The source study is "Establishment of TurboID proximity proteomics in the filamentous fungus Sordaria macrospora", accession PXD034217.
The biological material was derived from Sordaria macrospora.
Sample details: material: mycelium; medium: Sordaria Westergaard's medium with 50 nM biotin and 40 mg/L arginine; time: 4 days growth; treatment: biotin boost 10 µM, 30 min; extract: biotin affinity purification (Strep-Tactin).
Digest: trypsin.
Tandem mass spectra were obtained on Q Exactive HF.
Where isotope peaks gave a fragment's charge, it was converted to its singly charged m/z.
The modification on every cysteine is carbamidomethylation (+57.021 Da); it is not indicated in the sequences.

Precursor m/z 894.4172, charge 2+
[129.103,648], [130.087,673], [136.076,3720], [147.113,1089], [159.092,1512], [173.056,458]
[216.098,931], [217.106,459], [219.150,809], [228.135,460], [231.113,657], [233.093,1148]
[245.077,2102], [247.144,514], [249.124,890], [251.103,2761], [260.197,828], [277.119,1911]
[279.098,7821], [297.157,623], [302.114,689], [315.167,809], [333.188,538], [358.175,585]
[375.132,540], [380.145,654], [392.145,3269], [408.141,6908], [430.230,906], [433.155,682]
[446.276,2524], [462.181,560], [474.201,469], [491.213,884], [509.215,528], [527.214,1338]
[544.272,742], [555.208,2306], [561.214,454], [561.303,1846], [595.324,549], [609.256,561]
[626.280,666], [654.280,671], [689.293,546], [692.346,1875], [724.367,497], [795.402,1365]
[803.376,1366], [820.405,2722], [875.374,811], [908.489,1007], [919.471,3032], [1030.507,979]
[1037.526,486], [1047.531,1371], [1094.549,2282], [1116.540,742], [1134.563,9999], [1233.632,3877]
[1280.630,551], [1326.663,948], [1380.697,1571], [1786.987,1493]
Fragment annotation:
ion	m/z
y1-H2O	129.103
y1-NH3	130.087
immonium Y	136.076
y1	147.113
immonium W	159.092
internal-SQ	216.098
internal-FV-CO	219.150
internal-QV	228.135
internal-DE	245.077
internal-FV	247.144
internal-EF-CO	249.124
a2	251.103
y2	260.197
internal-EF	277.119
b2	279.098
internal-VSQ-H2O	297.157
internal-DW	302.114
internal-VSQ	315.167
internal-QMD	375.132
a3	380.145
internal-DEF	392.145
b3	408.141
internal-MDW	433.155
y3	446.276
internal-VQMD	474.201
internal-DEFV	491.213
a4	527.214
y4-NH3	544.272
b4	555.208
internal-QMDW	561.214
y4	561.303
a5	626.280
b5	654.280
y5	692.346
y6-NH3	803.376
y6	820.405
y7	919.471
y8-NH3	1030.507
y8	1047.531
y9	1134.563
y10	1233.632
y11	1380.697
Assignment: YDEFVSQVQMDWIK [confident, 99%]
Error: -2.1 ppm
Backbone bonds with an ion: 12 of 13
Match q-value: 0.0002
Protein: Uncharacterized protein (SMACR_08935, A0A8S8ZPW9)
Protein positions: 193-206
Observed mass: 1786.820 Da
Residues whose order the peaks leave open: Y1-D2